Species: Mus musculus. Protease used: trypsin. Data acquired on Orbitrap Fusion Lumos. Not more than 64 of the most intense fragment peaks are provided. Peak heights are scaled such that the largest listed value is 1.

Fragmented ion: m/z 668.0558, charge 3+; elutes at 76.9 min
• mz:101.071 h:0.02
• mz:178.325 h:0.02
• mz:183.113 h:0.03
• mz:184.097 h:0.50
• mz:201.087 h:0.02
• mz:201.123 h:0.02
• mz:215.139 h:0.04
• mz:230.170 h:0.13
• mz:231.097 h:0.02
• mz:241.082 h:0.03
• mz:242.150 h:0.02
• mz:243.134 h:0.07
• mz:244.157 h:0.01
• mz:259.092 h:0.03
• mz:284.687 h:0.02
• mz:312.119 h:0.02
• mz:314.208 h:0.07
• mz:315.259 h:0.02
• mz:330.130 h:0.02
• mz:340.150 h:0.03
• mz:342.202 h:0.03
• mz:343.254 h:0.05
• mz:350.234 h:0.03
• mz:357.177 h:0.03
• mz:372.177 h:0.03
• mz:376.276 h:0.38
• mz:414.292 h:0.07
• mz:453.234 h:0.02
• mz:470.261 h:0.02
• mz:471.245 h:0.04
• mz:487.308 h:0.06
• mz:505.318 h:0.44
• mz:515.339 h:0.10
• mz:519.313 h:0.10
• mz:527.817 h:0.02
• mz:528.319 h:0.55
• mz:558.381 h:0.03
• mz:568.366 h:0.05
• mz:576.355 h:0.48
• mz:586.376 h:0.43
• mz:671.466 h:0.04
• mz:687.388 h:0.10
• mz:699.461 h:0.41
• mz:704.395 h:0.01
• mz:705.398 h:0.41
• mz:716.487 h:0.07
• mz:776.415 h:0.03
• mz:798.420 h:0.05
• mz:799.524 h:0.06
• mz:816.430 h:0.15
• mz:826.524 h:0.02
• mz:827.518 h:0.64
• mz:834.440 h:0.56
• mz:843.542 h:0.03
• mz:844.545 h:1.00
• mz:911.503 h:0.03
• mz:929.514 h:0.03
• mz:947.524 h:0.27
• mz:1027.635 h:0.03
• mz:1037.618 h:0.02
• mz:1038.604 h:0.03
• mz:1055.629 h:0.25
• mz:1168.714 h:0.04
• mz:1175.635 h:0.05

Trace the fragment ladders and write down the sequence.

The neutral mass calculated from the precursor m/z 668.0558 and charge 3+ is 2001.146 Da.

y fragments, read from the C-terminus, starting with one water and one proton (19.018):
y1 376.276: +357.258 = K(+229.16)
y2 505.318: +129.042 = E
y3 576.355: +71.037 = A
y4 705.398: +129.043 = E
y5 834.440: +129.042 = E
y6 947.524: +113.084 = L/I
y 1175.635: +228.111 = tentatively D + L/I, or E + V, or M + P, order unknown
From the final y ion to the whole peptide (MH+): 826.52 = a gap that this step does not resolve

The b series is read from the N-terminus and starts from a proton (1.007):
b1 343.254: +342.247 = L/I with the terminal +229.16
b2 414.292: +71.038 = A
b3 515.339: +101.047 = T
b4 586.376: +71.037 = A
b5 699.461: +113.085 = L/I
b6 827.518: +128.057 = Q
b 1055.629: +228.111 = tentatively D + L/I, or E + V, or M + P, order unknown
b 1168.714: +113.085 = L/I

From these steps alone: (+229.16)-LATALQ<gap 228.111>LEEAEK(+229.16). Mass does not tell L from I, so L stands for either.

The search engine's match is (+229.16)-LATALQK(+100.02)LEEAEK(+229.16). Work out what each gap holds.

228.111 Da is K(+100.02), whose residues add up to 228.111.
Peptide mass: 2001.140 Da (calculated).

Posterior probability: 0.90
Marked peaks: y1 +K(+229.16) at 376.276 | y2 +E at 505.318 | y3 +A at 576.355 | y4 +E at 705.398 | y5 +E at 834.440 | y6 +L at 947.524 | y7 +K(+100.02) at 1175.635 | b1 +(+229.16)-L at 343.254 | b2 +A at 414.292 | b3 +T at 515.339 | b4 +A at 586.376 | b5 +L at 699.461 | b6 +Q at 827.518 | b7 +K(+100.02) at 1055.629 | b7 2+ at 528.319 | b8 +L at 1168.714 | y2-H2O at 487.308 | y2-H2O 2+ at 244.157 | y4-H2O at 687.388 | y5-H2O at 816.430 | y6-H2O at 929.514 | b4-H2O at 568.366 | b7-H2O at 1037.618 | b7-NH3 at 1038.604 | b7-H2O 2+ at 519.313 | a1 at 315.259 | a4 at 558.381 | a5 at 671.466 | a6 at 799.524 | a7 at 1027.635 | int(EA) at 201.087 | int(LE-CO) at 215.139 | int(EE-CO) at 231.097 | int(EE-H2O) at 241.082 | int(LQ) at 242.150 | int(LE) at 243.134 | int(EE) at 259.092 | int(EEA-H2O) at 312.119 | int(K(+100.02)L-CO) at 314.208 | int(EEA) at 330.130 | int(K(+100.02)L) at 342.202 | int(QK(+100.02)) at 357.177 | int(LEE) at 372.177 | int(K(+100.02)LE-H2O) at 453.234 | int(LQK(+100.02)) at 470.261 | int(K(+100.02)LE) at 471.245 | Imm-Q at 101.071 | tag ion at 230.170